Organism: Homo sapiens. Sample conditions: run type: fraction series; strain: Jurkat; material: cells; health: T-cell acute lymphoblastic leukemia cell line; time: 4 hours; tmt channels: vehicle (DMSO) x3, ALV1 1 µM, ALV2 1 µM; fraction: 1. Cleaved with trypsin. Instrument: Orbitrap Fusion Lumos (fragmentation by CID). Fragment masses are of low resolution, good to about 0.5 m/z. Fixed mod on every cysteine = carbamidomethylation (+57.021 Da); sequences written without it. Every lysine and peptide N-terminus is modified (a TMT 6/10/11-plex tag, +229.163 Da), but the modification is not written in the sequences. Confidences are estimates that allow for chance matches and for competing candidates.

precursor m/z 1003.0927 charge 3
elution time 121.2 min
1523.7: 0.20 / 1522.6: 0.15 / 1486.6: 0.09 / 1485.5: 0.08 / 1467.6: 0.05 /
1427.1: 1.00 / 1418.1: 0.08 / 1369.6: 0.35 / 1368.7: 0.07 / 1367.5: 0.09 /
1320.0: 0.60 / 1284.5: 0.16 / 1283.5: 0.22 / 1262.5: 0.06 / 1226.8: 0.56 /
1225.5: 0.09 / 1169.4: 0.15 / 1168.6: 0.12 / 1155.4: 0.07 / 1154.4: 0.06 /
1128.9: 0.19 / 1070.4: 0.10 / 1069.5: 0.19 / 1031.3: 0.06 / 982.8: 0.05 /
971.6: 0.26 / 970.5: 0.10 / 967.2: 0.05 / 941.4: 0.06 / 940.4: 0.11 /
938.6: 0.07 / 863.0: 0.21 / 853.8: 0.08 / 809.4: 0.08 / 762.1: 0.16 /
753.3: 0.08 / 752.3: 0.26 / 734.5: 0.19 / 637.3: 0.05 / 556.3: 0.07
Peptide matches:
#1 DYEDGMEVDTTPTVAGQFEDADVDH, carrying a sodium ion in place of a proton (+21.982 Da) at an undetermined site (prob. 40%)
Precursor neutral mass: 3006.256 Da
Fragment matches: {"b24(2+)": 1427.1, "b22(2+)": 1320.0, "b20(2+)": 1226.8, "b23(2+)": 1369.6, "b4": 752.3, "b9": 1283.5, "y16(2+)": 863.0, "y21(2+)": 1128.9, "b7": 1069.5, "b9 iso1": 1284.5, "y14(2+)": 762.1, "y14": 1522.6, "b19(2+)": 1169.4, "b8": 1168.6, "b6": 940.4, "b7 iso1": 1070.4, "y11": 1225.5, "b11 iso1": 1486.6, "b4 iso1": 753.3, "b5": 809.4, "b11": 1485.5, "y16-H2O(2+)": 853.8, "y5": 556.3, "y10": 1154.4, "b6 iso1": 941.4, "b3": 637.3, "b11-H2O": 1467.6}